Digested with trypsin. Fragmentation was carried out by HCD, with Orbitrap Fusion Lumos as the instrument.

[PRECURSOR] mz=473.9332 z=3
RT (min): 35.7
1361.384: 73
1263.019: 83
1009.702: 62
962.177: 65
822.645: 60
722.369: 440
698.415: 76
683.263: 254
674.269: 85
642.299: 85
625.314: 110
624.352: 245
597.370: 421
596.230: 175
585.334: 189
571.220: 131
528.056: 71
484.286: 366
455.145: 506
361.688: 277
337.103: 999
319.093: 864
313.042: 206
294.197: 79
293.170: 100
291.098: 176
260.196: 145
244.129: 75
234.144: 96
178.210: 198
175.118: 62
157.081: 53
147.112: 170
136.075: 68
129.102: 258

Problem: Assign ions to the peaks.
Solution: 147.11 [y(1) +K]; 234.14 [y(2) +S]; 625.31 [y(5) +YDL]; 722.37 [y(6) +P]; 361.69 [y(6)^2]; 484.29 [b(4)]; 597.37 [b(5) +L]; 698.42 [b(6) +T]; 129.10 [y(1)-H2O]; 136.08 [imm Y]

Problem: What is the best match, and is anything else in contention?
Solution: VRVELTPYDLSK (very high)